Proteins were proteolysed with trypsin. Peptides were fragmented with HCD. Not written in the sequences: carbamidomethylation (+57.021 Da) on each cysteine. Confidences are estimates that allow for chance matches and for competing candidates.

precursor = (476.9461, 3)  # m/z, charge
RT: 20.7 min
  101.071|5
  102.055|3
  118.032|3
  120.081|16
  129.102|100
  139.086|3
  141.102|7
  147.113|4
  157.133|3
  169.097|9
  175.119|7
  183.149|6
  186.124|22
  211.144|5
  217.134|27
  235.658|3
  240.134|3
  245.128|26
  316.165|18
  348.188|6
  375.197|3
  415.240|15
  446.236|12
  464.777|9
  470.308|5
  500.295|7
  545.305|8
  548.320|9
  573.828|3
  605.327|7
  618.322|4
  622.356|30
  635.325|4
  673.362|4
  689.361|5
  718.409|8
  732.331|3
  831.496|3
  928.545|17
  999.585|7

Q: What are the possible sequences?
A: GKPFAPLLEKNSK (prob. 0.99)

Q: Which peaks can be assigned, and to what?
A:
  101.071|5 unknown
  102.055|3 E immonium
  118.032|3 unknown
  120.081|16 F immonium
  129.102|100 y1-H2O
  139.086|3 unknown
  141.102|7 unknown
  147.113|4 y1
  157.133|3 unknown
  169.097|9 b2-NH3
  175.119|7 unknown
  183.149|6 unknown
  186.124|22 b2
  211.144|5 unknown
  217.134|27 unknown
  235.658|3 unknown
  240.134|3 unknown
  245.128|26 unknown
  316.165|18 int. PFA
  348.188|6 y3
  375.197|3 unknown
  415.240|15 y11^3
  446.236|12 unknown
  464.777|9 y8^2
  470.308|5 unknown
  500.295|7 y9^2
  545.305|8 unknown
  548.320|9 unknown
  573.828|3 y10^2
  605.327|7 y5
  618.322|4 unknown
  622.356|30 y11^2
  635.325|4 unknown
  673.362|4 unknown
  689.361|5 unknown
  718.409|8 y6
  732.331|3 unknown
  831.496|3 y7
  928.545|17 y8
  999.585|7 y9